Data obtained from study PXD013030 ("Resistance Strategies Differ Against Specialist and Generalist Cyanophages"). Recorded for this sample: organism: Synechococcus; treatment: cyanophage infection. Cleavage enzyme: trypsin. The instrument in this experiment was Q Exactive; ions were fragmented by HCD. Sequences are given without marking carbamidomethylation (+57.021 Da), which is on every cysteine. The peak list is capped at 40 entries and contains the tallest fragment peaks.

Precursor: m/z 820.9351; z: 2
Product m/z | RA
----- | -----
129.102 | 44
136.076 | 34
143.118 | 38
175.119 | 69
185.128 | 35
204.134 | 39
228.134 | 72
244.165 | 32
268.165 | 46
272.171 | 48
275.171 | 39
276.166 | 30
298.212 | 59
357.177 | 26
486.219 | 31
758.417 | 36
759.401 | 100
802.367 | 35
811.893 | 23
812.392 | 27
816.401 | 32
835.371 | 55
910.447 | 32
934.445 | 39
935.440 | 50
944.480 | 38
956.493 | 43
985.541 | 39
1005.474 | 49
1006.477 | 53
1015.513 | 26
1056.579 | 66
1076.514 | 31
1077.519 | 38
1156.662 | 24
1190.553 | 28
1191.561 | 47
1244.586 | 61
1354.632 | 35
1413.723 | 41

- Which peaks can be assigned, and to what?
  204.134,y2
275.171,y3
758.417,y7
985.541,y9
1056.579,y10
1413.723,y13
228.134,b2
357.177,b3
486.219,b4
129.102,y1-H2O

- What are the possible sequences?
    VQEQ[Deamidated]VANIQQQVAGK | firm, 99%